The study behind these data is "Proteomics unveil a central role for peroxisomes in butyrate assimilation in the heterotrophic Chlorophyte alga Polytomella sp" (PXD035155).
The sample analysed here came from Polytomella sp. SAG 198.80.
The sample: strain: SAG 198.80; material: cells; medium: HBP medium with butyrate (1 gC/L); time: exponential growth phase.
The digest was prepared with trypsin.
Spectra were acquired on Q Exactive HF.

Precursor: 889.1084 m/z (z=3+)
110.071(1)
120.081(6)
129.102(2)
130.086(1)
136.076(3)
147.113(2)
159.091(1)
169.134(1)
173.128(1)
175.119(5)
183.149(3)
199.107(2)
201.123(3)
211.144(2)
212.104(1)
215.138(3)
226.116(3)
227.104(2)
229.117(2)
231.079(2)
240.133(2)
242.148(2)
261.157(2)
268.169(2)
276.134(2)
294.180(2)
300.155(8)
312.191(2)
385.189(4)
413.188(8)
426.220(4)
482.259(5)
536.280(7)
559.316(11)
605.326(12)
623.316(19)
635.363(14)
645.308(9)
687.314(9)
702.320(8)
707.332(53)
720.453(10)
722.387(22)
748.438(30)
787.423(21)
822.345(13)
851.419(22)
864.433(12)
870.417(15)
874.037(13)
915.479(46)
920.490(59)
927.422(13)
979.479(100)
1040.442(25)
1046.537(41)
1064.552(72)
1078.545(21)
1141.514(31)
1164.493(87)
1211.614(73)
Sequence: RLFAFIGDGSFQM(ox)TVQEVSTM(ox)LR - 99%
Chemical formula: C117H185N31O36S2
Precursor error: -0.2 ppm
Intensity explained: 62%
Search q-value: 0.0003
Source protein: pyruvate decarboxylase (PPAR00522_LOCUS19080, A0A7S0VED7)
Neutral mass: 2664.303 Da
Assigned peaks:
110.071(1) <n/a>
120.081(6) <imm(F)>
129.102(2) <n/a>
130.086(1) <n/a>
136.076(3) <n/a>
147.113(2) <n/a>
159.091(1) <n/a>
169.134(1) <n/a>
173.128(1) <int. TV-CO>
175.119(5) <y1>
183.149(3) <n/a>
199.107(2) <n/a>
201.123(3) <int. TV>
211.144(2) <n/a>
212.104(1) <n/a>
215.138(3) <n/a>
226.116(3) <n/a>
227.104(2) <n/a>
229.117(2) <int. EV>
231.079(2) <n/a>
240.133(2) <n/a>
242.148(2) <n/a>
261.157(2) <int. LF>
268.169(2) <n/a>
276.134(2) <int. FQ>
294.180(2) <n/a>
300.155(8) <n/a>
312.191(2) <n/a>
385.189(4) <n/a>
413.188(8) <n/a>
426.220(4) <y7²⁺>
482.259(5) <n/a>
536.280(7) <y4>
559.316(11) <y5-CH4SO>
605.326(12) <n/a>
623.316(19) <y5>
635.363(14) <b5>
645.308(9) <n/a>
687.314(9) <n/a>
702.320(8) <n/a>
707.332(53) <n/a>
720.453(10) <a6>
722.387(22) <y6>
748.438(30) <b6>
787.423(21) <y7-CH4SO>
822.345(13) <n/a>
851.419(22) <y7>
864.433(12) <n/a>
870.417(15) <n/a>
874.037(13) <n/a>
915.479(46) <y8-CH4SO>
920.490(59) <b8>
927.422(13) <n/a>
979.479(100) <y8>
1040.442(25) <n/a>
1046.537(41) <b10-H2O>
1064.552(72) <b10>
1078.545(21) <y9>
1141.514(31) <n/a>
1164.493(87) <n/a>
1211.614(73) <b11>